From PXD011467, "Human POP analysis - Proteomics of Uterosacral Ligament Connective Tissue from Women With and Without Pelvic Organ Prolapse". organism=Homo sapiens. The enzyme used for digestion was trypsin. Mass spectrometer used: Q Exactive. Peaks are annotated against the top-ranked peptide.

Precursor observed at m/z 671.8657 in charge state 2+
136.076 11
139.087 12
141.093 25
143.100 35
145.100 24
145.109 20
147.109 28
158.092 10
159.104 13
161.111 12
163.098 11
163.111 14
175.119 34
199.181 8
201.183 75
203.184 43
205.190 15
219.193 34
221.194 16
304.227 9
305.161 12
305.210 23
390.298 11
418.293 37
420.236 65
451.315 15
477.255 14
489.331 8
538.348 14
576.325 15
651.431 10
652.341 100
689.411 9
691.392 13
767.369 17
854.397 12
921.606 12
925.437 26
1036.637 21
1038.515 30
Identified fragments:
175.119,y1 +R
652.341,y6
767.369,y7 +N(+0.98)
854.397,y8 +S
925.437,y9 +A
418.293,b1 +(+304.21)-I
489.331,b2 +A
691.392,b4 +SN(+0.98)
158.092,y1-NH3
305.161,y2-NH3
390.298,a1
305.210,tag ion
Putative IDs:
- (+304.21)-IASN(+0.98)SATAFR	99%
Theoretical neutral mass: 1341.7195 Da; Error: -2.0 ppm; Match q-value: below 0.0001; From protein: Collagen alpha-3(VI) chain (COL6A3, P12111); Residues: 1789-1798; Neutral mass: 1341.717 Da